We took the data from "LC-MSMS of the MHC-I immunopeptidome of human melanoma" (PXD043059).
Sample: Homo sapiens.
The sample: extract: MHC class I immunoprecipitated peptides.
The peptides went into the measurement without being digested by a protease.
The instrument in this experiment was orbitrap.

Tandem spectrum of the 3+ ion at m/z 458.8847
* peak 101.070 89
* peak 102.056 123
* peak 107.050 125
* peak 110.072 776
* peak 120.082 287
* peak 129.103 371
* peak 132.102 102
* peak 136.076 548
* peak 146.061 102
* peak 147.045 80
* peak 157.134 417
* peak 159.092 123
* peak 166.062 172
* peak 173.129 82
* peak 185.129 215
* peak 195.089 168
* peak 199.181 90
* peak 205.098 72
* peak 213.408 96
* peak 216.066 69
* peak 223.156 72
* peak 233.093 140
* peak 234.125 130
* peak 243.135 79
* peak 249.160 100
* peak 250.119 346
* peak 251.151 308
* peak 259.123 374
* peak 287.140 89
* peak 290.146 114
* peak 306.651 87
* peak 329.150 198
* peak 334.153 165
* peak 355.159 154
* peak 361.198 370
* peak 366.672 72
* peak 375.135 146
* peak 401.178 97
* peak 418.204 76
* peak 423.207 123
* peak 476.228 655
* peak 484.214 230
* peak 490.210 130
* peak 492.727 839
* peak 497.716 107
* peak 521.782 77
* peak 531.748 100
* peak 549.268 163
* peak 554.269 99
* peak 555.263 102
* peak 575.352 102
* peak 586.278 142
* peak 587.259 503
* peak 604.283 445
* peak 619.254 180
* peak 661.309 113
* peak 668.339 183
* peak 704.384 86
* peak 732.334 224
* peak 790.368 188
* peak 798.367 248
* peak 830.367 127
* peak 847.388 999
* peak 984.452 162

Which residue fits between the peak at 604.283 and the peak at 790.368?
A residue mass of 186.079, that of tryptophan (W), matches the observed gap of 186.085.

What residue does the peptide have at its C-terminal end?
Tryptophan (W).

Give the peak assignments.
205.098 [y1]; 361.198 [y2]; 476.228 [y3]; 604.283 [y4]; 790.368 [y5]; 847.388 [y6]; 984.452 [y7]; 492.727 [y7++]; 549.268 [y8++]; 586.278 [y4-H2O]; 587.259 [y4-NH3]; 830.367 [y6-NH3]; 484.214 [y7-NH3++]; 250.119 [a2]; 195.089 [internal-HG]; 223.156 [internal-IH-CO]; 251.151 [internal-IH]; 101.070 [imm. Q]; 110.072 [imm. H]; 136.076 [imm. Y]; 159.092 [imm. W]

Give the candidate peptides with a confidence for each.
NYIHGWQDRW
Assignment confidence: 0.99
Also possible: none found

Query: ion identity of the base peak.
The peak at m/z 847.388 belongs to y6, i.e. the last 6 residues (GWQDRW), charge 1+.

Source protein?
Ceramide transfer protein (CERT1, Q9Y5P4), residues 35 to 44.

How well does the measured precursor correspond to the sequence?
m/z (calc) = 458.8828; error = +4.2 ppm.